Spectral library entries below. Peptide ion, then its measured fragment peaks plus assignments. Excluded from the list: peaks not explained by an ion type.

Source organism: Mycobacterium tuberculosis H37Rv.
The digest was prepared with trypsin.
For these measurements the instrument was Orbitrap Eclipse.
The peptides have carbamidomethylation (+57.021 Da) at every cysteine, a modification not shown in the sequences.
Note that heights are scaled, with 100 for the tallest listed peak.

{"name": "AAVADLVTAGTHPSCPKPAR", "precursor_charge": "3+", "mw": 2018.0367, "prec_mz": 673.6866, "mz_values": [110.0711,115.0863,143.0813,143.1181,171.1127,175.1187,201.1236,229.1176,242.1498,286.1399,300.1555,313.1872,328.1894,343.2076,357.1755,399.2238,410.2025,428.2141,456.7395,513.3028,516.2622,525.2711,541.2997,568.3596,575.7926,604.3040,639.8229,681.3381,690.3459,730.8750,731.3727,739.8806,787.4141,796.4213,815.4133,853.9361,880.4471,880.9503,889.4543,912.4722,938.9861,1049.5271,1207.5972,1278.6296,1379.6782], "intensity_values": [6,11,10,6,8,10,8,7,34,21,9,7,5,15,4,9,5,11,8,5,6,11,10,9,6,25,26,9,97,5,6,74,6,37,6,53,8,10,73,100,16,16,17,8,15], "label": ["H immonium","a2","b2","AV-CO internal","AV internal","y1","VT internal","DL internal","b3","VAD internal","ADL internal","b4","DLV internal","y3","AVAD internal","VADL internal","b5-H2O","b5","y8^2","a6","y9-H2O^2","y9^2","b6","y5","y10^2","y11^2","y12^2","y13-H2O^2","y13^2","y14-H2O^2","y14-NH3^2","y14^2","y15-H2O^2","y15^2","y7","y16^2","y17-H2O^2","y17-H2O^2 iso1","y17^2","y8","y18^2","y9","y11","y12","y13"]}
Chance of being right: 0.99

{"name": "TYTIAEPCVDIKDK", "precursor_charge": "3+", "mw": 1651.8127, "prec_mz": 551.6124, "mz_values": [129.1021,130.0864,136.0756,147.1127,157.1331,173.0919,185.1287,187.1442,201.0870,215.1393,230.0959,237.1238,258.0910,262.1407,265.1192,286.1772,348.1569,357.1617,366.1678,390.2371,472.1893,487.7553,503.3203,543.2757,543.7686,618.3461,713.3677,717.4185,877.4580,974.5030,1174.5847], "intensity_values": [17,5,23,8,7,7,5,53,6,17,4,100,10,7,11,11,7,4,4,9,16,37,12,10,4,15,6,15,11,49,15], "label": ["y1-H2O","y1-NH3","Y immonium","y1","IA-CO internal","AE-CO internal","IA internal","TI-CO internal","AE internal","TI internal","PC-CO internal","a2","PC internal","y2","b2","TIA internal","b3-H2O","PCV internal","b3","y3","PCVD internal","y8^2","y4","y9-H2O^2","y9-NH3^2","y5","PCVDIK internal","y6","y7","y8","y10"]}
Chance of being right: 0.99

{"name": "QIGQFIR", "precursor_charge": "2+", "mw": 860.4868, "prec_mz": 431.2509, "mz_values": [120.0806,158.0919,175.1186,214.1548,225.1233,271.1771,288.2029,299.1711,333.1564,418.2458,422.2455,435.2717,546.3054,563.3278,603.3235,620.3524,733.4326], "intensity_values": [22,18,70,21,8,14,15,6,10,8,20,32,12,7,17,100,8], "label": ["F immonium","y1-NH3","y1","a2","b2-NH3","a3","y2","b3","GQF internal","y3-NH3","p-H2O^2","y3","y4-NH3","y4","y5-NH3","y5","y6"]}
Chance of being right: 0.99

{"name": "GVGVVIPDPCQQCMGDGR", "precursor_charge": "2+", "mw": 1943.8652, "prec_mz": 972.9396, "mz_values": [129.1017,157.0969,175.1185,211.1438,213.1597,214.1183,232.1401,256.1657,285.1923,310.2128,313.1874,384.2605,404.1903,412.2560,535.2269,604.7339,695.2611,710.7793,823.3243,951.3796,1111.4164,1191.4386,1208.4613,1323.4700,1420.5408], "intensity_values": [16,6,5,8,3,13,23,8,19,5,35,14,3,10,3,12,5,4,6,5,5,6,100,4,26], "label": ["a2","b2","y1","IP internal","VI internal","b3","y2","VGV internal","a4","VIP internal","b4","a5","y4","b5","y5","y10^2","y6","y12^2","y7","y8","y9","y10-NH3","y10","y11","y12"]}
Chance of being right: 0.99

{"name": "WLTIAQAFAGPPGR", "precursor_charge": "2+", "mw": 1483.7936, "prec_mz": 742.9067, "mz_values": [120.0809,159.0914,175.1189,232.1396,272.1763,383.2083,401.2196,426.2445,554.3031,701.3701,772.4058,900.4698,971.5028,1084.5841,1185.6252], "intensity_values": [78,37,52,34,66,18,29,21,19,41,37,67,100,34,96], "label": ["F immonium","W immonium","y1","y2","a2","b3-H2O","b3","y4","y6","y7","y8","y9","y10","y11","y12"]}
Chance of being right: 0.99

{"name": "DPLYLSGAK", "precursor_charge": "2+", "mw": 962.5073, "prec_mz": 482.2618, "mz_values": [129.1020,130.0860,136.0757,147.1129,185.0923,200.1414,213.0874,275.1716,326.1722,362.2045,424.7491,475.2889,638.3528,751.4363], "intensity_values": [23,21,75,23,44,10,43,21,24,55,16,55,100,47], "label": ["y1-H2O","y1-NH3","Y immonium","y1","a2","y2-H2O","b2","y3","b3","y4","y8^2","y5","y6","y7"]}
Chance of being right: 0.99